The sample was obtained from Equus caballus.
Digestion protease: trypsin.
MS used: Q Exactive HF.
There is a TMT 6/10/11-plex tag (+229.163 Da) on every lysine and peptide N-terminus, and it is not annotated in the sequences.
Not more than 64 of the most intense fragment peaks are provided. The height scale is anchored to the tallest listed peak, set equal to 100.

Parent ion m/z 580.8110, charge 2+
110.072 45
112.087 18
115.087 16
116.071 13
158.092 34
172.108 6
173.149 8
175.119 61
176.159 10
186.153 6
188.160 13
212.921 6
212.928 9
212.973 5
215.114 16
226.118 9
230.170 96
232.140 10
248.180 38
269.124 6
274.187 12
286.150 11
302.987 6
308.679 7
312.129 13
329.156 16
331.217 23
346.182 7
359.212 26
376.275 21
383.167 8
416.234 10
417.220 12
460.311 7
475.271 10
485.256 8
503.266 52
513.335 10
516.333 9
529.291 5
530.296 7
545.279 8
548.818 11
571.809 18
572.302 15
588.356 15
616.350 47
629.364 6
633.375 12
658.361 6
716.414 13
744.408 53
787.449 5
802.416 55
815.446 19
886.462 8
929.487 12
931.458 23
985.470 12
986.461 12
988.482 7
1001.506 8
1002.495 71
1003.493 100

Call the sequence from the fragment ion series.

Precursor m/z = 580.8110, charge = 2+, neutral mass = 1159.607 Da.

We read the y series from the C-terminus, starting from water plus a proton (19.018):
y1 175.119: +156.101 = R
y2 232.140: +57.021 = G
y3 346.182: +114.042 = N
y4 417.220: +71.038 = A
y5 545.279: +128.059 = Q
y6 658.361: +113.082 = L/I
y8 802.416: +144.055 = perhaps G + S (order unknown)
Taking the last y ion from MH+ leaves 358.20 = E with the terminal +229.16

b series | from N-terminus | start H+ (1.007):
b1 359.212: +358.205 = E with the terminal +229.16
b2 416.234: +57.022 = G
b3 503.266: +87.032 = S
b4 616.350: +113.084 = L/I
b5 744.408: +128.058 = Q
b6 815.446: +71.038 = A
b7 929.487: +114.041 = N
The last b ion falls 213.12 short of MH+ minus water, which corresponds to perhaps G + R, or N + V (order unknown)

The peptide in the match is EGSLQANGR, at 1159.615 Da by calculation. Telling L from I takes more than these masses.

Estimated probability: 0.99
Fragment assignments: y1 at 175.119, y2 at 232.140, y3 at 346.182, y4 at 417.220, y5 at 545.279, y6 at 658.361, y8 at 802.416, b1 at 359.212, b2 at 416.234, b3 at 503.266, b4 at 616.350, b5 at 744.408, b6 at 815.446, b7 at 929.487, y1-NH3 at 158.092, y2-NH3 at 215.114, y3-NH3 at 329.156, b3-H2O at 485.256, a1 at 331.217, a3 at 475.271, a4 at 588.356, a5 at 716.414, a6 at 787.449, precursor-H2O++ at 571.809, precursor-NH3++ at 572.302, imm(R-NH3) at 112.087, cleaved tag at 230.170